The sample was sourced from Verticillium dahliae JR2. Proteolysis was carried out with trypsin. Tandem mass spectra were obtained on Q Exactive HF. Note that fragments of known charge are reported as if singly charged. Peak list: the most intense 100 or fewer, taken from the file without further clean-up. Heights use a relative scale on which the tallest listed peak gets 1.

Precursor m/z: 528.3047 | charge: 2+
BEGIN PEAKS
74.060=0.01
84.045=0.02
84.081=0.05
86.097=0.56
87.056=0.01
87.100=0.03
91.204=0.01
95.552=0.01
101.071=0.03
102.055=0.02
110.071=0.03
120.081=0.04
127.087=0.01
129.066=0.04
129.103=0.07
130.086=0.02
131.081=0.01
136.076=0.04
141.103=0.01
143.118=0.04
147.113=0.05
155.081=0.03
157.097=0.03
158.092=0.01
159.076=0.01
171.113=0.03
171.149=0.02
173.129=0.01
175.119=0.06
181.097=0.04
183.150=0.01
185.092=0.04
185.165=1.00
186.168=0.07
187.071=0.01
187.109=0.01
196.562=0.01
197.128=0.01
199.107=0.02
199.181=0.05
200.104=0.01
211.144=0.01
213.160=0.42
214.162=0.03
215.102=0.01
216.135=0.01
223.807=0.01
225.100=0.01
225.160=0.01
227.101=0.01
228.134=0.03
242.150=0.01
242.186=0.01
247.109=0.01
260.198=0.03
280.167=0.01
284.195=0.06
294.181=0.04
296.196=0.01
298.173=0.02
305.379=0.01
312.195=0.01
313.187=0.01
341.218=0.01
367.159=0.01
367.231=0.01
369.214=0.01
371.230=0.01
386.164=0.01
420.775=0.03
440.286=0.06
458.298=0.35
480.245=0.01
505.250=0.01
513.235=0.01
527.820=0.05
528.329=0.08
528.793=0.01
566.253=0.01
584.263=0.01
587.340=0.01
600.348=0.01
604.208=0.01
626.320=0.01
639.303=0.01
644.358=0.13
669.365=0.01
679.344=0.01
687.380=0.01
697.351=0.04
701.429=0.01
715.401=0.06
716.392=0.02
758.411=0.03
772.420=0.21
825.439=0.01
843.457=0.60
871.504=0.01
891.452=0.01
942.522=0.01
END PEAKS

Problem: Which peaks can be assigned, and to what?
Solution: 74.060 = imm. T, 84.045 = imm. E-H2O, 84.081 = imm. K-NH3, 86.097 = imm. L/I, 87.100 = imm. L/I isotope, 101.071 = internal-AG-CO, 102.055 = imm. E, 129.066 = internal-AG, 129.103 = y_1-H2O+, 130.086 = y_1-NH3+, 143.118 = internal-VA-CO, 147.113 = y_1+, 159.076 = internal-GE-CO, 171.113 = internal-VA, 181.097 = internal-PT-H2O, 185.165 = a_2+, 186.168 = a_2+ isotope, 187.071 = internal-GE, 199.107 = internal-PT, 200.104 = internal-AGA, 213.160 = b_2+, 214.162 = b_2+ isotope, 227.101 = internal-EP, 228.134 = internal-VAG, 242.186 = y_2-H2O+, 260.198 = y_2+, 284.195 = b_3+, 294.181 = internal-PTL-H2O, 312.195 = internal-PTL, 341.218 = b_4+, 440.286 = y_4-H2O+, 458.298 = y_4+, 587.340 = y_5+, 644.358 = y_6+, 715.401 = y_7+, 772.420 = y_8+, 825.439 = y_9-H2O+, 843.457 = y_9+, 942.522 = y_10+

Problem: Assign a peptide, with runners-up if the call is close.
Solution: LVAGAGEPTLK (good)

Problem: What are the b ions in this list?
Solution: b2, b3 and b4.

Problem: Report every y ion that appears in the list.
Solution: y1, y2, y4, y5, y6, y7, y8, y9 and y10.

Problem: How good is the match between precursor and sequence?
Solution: We calculate m/z 528.3084, so the error is -7.0 ppm.

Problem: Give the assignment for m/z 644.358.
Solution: m/z 644.358 is due to y_6+, that is, the last 6 residues (GEPTLK), charge 1+.